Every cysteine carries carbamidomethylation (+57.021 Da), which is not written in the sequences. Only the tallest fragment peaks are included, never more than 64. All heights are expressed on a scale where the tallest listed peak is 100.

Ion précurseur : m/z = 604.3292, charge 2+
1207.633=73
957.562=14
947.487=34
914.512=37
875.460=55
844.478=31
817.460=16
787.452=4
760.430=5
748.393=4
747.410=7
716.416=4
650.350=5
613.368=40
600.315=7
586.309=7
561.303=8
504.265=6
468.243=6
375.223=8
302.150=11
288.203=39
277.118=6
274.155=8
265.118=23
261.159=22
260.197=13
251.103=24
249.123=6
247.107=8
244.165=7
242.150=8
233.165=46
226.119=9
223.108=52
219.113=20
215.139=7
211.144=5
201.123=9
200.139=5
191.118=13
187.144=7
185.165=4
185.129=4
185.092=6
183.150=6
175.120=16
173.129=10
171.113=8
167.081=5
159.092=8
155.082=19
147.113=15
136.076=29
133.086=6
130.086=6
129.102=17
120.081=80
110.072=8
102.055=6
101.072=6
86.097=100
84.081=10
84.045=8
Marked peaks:
147.113 → y1
260.197 → y2
375.223 → y3
504.265 → y4
716.416 → y6
787.452 → y7
844.478 → y8
957.562 → y9
251.103 → b2
129.102 → y1-H2O
130.086 → y1-NH3
586.309 → y5-NH3
223.108 → a2
242.150 → internal IGA
84.045 → imm(E-H2O)
84.081 → imm(K-NH3)
86.097 → imm(L/I)
102.055 → imm(E)
136.076 → imm(Y)
Call: SYIGALVEDLK, confident
PTMs: none
Chemical formula: C55H90N12O18
Theoretical neutral mass: 1206.6496 Da
Explained intensity: 33%
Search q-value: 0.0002
Organism: Sordaria macrospora

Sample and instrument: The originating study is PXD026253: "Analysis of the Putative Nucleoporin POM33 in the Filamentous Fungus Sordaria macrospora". The sample is from Sordaria macrospora. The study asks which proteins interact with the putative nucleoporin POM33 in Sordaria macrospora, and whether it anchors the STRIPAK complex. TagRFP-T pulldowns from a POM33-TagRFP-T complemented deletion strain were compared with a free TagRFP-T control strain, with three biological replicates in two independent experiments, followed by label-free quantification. Sample details: material: mycelium; medium: biomalt maize medium (BMM), liquid; time: 3 days growth; extract: anti-TagRFP-T pulldown, in-gel tryptic digest. The enzyme used for digestion was trypsin. Analysis was carried out on Q Exactive HF. These are deconvoluted peaks, so an ion of higher charge, the precursor included, can appear at its 1+ m/z.